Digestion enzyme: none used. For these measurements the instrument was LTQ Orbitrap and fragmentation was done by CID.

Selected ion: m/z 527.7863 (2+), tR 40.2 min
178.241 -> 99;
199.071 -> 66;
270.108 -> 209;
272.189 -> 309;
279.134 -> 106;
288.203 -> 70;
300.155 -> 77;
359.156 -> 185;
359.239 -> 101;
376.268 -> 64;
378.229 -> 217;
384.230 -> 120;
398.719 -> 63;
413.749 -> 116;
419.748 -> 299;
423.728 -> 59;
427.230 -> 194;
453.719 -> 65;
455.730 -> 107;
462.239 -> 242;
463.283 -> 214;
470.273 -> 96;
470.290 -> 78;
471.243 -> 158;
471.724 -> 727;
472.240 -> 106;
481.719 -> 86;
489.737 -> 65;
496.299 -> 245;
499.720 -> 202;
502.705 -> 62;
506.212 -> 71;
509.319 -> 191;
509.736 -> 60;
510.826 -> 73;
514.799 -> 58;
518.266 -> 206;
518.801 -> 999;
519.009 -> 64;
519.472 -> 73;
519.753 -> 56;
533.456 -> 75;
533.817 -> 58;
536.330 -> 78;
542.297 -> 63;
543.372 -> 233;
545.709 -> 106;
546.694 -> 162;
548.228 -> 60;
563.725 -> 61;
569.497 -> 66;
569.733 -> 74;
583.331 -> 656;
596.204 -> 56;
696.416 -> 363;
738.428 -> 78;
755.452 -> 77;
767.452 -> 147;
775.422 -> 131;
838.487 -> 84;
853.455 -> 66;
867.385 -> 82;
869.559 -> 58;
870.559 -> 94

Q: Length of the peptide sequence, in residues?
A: Its length is 10 residues.

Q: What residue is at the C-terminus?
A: Leucine or isoleucine, symbol L/I.

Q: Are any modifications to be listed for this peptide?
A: Modifications to report: none.

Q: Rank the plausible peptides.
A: DTAALSHARL
Est. probability: 99%

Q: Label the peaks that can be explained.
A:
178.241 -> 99 none;
199.071 -> 66 b2-H2O;
270.108 -> 209 b3-H2O;
272.189 -> 309 none;
279.134 -> 106 none;
288.203 -> 70 y2;
300.155 -> 77 none;
359.156 -> 185 b4;
359.239 -> 101 y3;
376.268 -> 64 none;
378.229 -> 217 none;
384.230 -> 120 y7++;
398.719 -> 63 none;
413.749 -> 116 none;
419.748 -> 299 y8++;
423.728 -> 59 none;
427.230 -> 194 none;
453.719 -> 65 none;
455.730 -> 107 none;
462.239 -> 242 b9++;
463.283 -> 214 none;
470.273 -> 96 y9++;
470.290 -> 78 none;
471.243 -> 158 none;
471.724 -> 727 none;
472.240 -> 106 b5;
481.719 -> 86 none;
489.737 -> 65 none;
496.299 -> 245 y4;
499.720 -> 202 none;
502.705 -> 62 none;
506.212 -> 71 none;
509.319 -> 191 none;
509.736 -> 60 none;
510.826 -> 73 none;
514.799 -> 58 none;
518.266 -> 206 none;
518.801 -> 999 none;
519.009 -> 64 none;
519.472 -> 73 none;
519.753 -> 56 none;
533.456 -> 75 none;
533.817 -> 58 none;
536.330 -> 78 none;
542.297 -> 63 none;
543.372 -> 233 none;
545.709 -> 106 none;
546.694 -> 162 none;
548.228 -> 60 none;
563.725 -> 61 none;
569.497 -> 66 none;
569.733 -> 74 none;
583.331 -> 656 y5;
596.204 -> 56 none;
696.416 -> 363 y6;
738.428 -> 78 none;
755.452 -> 77 none;
767.452 -> 147 y7;
775.422 -> 131 none;
838.487 -> 84 y8;
853.455 -> 66 none;
867.385 -> 82 none;
869.559 -> 58 none;
870.559 -> 94 none

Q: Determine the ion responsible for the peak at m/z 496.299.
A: m/z 496.299 is identified as y4, representing the last 4 residues (HARL), charge 1+.

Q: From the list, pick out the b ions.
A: b4, b5 and b9.

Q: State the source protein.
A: Microtubule-associated serine/threonine-protein kinase 3 (MAST3, O60307), residues 834 to 843.